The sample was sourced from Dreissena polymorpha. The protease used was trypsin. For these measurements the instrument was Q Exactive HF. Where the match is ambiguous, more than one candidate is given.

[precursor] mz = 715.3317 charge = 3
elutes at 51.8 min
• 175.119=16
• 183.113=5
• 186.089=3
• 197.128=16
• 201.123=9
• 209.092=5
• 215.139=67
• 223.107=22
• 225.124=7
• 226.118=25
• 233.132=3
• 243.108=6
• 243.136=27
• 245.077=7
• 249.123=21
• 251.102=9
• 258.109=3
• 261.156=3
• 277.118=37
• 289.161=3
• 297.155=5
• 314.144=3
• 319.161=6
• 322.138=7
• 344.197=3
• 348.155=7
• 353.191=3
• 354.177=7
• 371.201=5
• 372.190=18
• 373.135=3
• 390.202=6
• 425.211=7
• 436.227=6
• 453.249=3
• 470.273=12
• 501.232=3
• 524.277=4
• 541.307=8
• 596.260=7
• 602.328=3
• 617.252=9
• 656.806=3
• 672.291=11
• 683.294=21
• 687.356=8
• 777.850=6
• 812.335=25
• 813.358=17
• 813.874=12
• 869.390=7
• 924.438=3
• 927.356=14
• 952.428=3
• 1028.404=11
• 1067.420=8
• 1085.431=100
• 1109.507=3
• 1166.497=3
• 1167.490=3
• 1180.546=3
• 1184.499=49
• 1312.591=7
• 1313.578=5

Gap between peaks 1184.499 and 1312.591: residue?
Gap of 128.092 observed, consistent with residue mass 128.095 for lysine (K).

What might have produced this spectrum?
ELFEAGANKVGTDESC(+57.02)FNR
Reliability: 99%
Alternatives: nothing close

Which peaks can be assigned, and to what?
y(1) 175.12
y(2) 289.16
y(3) 436.23
y(4) 596.26
y(5) 683.29
y(6) 812.34
y(7) 927.36
y(8) 1028.40
y(9) 1085.43
y(10) 1184.50
y(11) 1312.59
y(11)^2 656.81
y(14)^2 777.85
b(2) 243.14
b(3) 390.20
y(9)-18 1067.42
y(10)-18 1166.50
b(2)-18 225.12
b(3)-18 372.19
b(4)-18 501.23
a(2) 215.14
internal AN 186.09
internal GAN 243.11
internal DE 245.08
internal FE-28 249.12
internal EAG 258.11
internal FE 277.12
internal AGAN 314.14
internal FEA 348.16
internal GANK 371.20
y(10)-18 isotope 1167.49